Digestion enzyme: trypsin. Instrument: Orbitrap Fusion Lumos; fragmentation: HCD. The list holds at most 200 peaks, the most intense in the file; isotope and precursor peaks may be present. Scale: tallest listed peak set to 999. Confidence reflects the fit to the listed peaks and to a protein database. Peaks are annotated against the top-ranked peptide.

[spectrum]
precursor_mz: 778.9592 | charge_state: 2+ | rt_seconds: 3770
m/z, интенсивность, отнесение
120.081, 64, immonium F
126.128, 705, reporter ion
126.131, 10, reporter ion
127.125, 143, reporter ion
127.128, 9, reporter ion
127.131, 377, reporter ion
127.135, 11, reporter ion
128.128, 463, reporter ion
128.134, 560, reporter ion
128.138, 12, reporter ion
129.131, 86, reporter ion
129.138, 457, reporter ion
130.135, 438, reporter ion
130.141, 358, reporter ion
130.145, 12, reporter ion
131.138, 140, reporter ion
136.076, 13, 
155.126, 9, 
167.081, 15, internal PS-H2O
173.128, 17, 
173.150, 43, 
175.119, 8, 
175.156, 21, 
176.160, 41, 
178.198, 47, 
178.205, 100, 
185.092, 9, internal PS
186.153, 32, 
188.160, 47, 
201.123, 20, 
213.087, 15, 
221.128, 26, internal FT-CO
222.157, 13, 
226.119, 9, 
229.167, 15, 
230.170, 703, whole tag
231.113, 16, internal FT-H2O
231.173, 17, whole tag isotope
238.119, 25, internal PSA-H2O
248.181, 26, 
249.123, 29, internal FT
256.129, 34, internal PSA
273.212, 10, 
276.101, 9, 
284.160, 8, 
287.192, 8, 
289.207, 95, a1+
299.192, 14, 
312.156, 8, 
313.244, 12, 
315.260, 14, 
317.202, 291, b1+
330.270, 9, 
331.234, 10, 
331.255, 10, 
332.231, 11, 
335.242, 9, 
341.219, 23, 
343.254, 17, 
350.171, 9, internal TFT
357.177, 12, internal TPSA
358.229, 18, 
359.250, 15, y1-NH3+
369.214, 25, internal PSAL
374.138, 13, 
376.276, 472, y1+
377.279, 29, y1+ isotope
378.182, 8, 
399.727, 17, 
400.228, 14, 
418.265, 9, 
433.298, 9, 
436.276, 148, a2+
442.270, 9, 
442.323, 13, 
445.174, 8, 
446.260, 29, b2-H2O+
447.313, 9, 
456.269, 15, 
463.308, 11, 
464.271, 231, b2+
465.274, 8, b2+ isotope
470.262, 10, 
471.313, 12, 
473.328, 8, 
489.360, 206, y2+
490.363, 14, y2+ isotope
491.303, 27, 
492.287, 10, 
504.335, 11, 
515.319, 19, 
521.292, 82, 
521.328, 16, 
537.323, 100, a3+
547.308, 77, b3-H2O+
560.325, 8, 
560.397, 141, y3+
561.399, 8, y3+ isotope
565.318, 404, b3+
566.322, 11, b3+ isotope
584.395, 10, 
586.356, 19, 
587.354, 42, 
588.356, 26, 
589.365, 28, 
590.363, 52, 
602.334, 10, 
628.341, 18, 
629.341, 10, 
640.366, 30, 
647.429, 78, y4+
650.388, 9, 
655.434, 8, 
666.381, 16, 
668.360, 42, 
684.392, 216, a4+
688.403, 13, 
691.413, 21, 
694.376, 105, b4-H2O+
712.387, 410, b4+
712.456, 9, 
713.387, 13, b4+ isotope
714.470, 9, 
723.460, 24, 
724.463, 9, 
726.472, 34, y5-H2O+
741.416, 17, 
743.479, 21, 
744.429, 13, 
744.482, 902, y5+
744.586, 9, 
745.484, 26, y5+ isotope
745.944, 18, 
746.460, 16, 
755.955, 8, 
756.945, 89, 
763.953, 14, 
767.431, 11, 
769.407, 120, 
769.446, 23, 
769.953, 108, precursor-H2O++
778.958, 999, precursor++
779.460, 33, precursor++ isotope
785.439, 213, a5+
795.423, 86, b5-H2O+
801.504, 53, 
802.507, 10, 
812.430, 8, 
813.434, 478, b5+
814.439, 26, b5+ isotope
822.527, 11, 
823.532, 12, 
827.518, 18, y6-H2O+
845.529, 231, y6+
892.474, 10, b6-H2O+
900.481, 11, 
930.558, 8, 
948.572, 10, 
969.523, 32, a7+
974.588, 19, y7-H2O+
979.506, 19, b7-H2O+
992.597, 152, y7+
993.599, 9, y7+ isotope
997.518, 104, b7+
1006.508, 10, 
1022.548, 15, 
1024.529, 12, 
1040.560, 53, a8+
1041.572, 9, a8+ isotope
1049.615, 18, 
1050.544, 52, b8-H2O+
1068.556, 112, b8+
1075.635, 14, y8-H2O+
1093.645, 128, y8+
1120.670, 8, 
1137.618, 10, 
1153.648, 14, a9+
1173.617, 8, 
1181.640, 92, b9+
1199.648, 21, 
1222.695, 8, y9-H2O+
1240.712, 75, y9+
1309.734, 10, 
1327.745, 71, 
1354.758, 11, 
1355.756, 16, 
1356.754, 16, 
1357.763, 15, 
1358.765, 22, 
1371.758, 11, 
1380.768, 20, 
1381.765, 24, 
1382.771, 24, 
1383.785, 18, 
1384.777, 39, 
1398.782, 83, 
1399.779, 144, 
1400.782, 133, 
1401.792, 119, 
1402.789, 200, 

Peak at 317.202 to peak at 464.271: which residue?
Gap: 147.069 | Match: phenylalanine (F) | Residue mass: 147.068

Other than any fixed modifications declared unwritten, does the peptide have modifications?
Reportable modification: yes; a TMT 6/10/11-plex tag on the N-terminus and a TMT 6/10/11-plex tag on K10.

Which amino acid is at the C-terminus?
That is lysine (K).

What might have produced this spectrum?
[+229.1629]-SFTFTPSALK[+229.1629]
ID confidence: 0.99